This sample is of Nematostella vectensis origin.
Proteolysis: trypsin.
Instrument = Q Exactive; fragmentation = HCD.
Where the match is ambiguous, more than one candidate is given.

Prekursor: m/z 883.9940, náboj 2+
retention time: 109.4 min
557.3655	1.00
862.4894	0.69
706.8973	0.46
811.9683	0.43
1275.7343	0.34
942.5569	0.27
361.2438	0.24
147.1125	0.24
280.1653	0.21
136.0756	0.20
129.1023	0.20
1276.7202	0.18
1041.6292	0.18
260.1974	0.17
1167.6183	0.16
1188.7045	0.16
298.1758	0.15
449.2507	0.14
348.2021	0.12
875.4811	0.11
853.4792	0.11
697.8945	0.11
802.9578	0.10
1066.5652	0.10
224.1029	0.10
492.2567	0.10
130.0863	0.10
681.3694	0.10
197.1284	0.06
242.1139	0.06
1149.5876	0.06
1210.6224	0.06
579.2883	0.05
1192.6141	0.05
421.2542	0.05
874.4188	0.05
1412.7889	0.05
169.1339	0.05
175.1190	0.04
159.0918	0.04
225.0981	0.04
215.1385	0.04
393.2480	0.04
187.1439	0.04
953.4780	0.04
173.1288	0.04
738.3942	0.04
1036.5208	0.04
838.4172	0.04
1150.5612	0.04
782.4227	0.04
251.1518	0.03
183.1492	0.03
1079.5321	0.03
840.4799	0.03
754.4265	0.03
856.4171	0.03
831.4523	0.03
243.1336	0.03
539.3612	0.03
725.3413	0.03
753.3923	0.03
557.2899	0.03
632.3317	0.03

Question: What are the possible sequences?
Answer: (carb)-TPLHSFVGNTIPVTIK, 85%; alternatively something else, 15%

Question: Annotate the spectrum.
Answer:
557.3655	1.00 y5
862.4894	0.69 unknown
706.8973	0.46 y13²⁺
811.9683	0.43 y15²⁺
1275.7343	0.34 y12
942.5569	0.27 y9
361.2438	0.24 y3
147.1125	0.24 y1
280.1653	0.21 internal PVT-H2O
136.0756	0.20 unknown
129.1023	0.20 y1-H2O
1276.7202	0.18 unknown
1041.6292	0.18 y10
260.1974	0.17 y2
1167.6183	0.16 unknown
1188.7045	0.16 y11
298.1758	0.15 internal PVT
449.2507	0.14 unknown
348.2021	0.12 internal PLH
875.4811	0.11 prec-NH3²⁺
853.4792	0.11 unknown
697.8945	0.11 y13-H2O²⁺
802.9578	0.10 y15-H2O²⁺
1066.5652	0.10 unknown
224.1029	0.10 b2-H2O
492.2567	0.10 b4
130.0863	0.10 y1-NH3
681.3694	0.10 internal PLHSFV
197.1284	0.06 internal PV
242.1139	0.06 b2
1149.5876	0.06 unknown
1210.6224	0.06 b11
579.2883	0.05 b5
1192.6141	0.05 b11-H2O
421.2542	0.05 unknown
874.4188	0.05 unknown
1412.7889	0.05 y13
169.1339	0.05 internal PV-CO
175.1190	0.04 unknown
159.0918	0.04 unknown
225.0981	0.04 internal HS
215.1385	0.04 internal TI
393.2480	0.04 unknown
187.1439	0.04 internal TI-CO
953.4780	0.04 unknown
173.1288	0.04 unknown
738.3942	0.04 unknown
1036.5208	0.04 unknown
838.4172	0.04 unknown
1150.5612	0.04 unknown
782.4227	0.04 unknown
251.1518	0.03 internal LH
183.1492	0.03 unknown
1079.5321	0.03 b10-H2O
840.4799	0.03 unknown
754.4265	0.03 y14-H2O²⁺
856.4171	0.03 unknown
831.4523	0.03 unknown
243.1336	0.03 unknown
539.3612	0.03 y5-H2O
725.3413	0.03 unknown
753.3923	0.03 unknown
557.2899	0.03 unknown
632.3317	0.03 unknown

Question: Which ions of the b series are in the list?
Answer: b2, b4, b5 and b11.

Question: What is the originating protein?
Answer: Uncharacterized protein (NEMVEDRAFT_v1g236748, A7RYG0), residues 402 to 417.

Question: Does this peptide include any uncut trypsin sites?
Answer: None.

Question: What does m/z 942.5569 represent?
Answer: The signal at m/z 942.5569 is annotated y9: the last 9 residues (GNTIPVTIK), charge 1+.